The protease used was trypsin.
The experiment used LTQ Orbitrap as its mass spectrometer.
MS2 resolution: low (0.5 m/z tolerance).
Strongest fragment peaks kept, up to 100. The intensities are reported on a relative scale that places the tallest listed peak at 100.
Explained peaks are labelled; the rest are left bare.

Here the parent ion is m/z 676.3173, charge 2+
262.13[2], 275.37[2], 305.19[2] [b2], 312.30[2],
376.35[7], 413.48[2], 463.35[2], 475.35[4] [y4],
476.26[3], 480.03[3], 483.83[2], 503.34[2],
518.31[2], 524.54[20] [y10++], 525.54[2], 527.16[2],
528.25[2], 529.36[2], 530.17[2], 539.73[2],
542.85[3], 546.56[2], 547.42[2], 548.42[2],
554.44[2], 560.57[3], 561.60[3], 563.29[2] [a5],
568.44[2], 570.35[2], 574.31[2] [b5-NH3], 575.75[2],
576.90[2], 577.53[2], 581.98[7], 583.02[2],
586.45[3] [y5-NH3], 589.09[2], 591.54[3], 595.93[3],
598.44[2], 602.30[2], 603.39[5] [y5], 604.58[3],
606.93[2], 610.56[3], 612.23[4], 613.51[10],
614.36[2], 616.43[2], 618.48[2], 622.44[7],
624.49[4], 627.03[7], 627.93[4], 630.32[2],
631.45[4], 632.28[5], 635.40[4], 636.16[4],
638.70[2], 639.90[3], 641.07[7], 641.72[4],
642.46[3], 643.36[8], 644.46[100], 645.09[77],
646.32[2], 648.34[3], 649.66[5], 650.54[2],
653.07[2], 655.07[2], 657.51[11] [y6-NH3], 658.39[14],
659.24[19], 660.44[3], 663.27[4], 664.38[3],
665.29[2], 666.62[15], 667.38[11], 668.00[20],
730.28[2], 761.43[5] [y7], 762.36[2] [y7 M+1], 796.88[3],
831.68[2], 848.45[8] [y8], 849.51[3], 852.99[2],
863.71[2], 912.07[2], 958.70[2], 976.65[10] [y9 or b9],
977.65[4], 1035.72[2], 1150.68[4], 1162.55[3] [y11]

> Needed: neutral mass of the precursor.
1350.620 Da, from (m/z − 1.00728) × 2.

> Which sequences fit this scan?
[+42.0106]-M[+15.9949]DAQSSAKVNSR
Probability: 0.99

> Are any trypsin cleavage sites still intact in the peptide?
The sequence shows 1: after K8.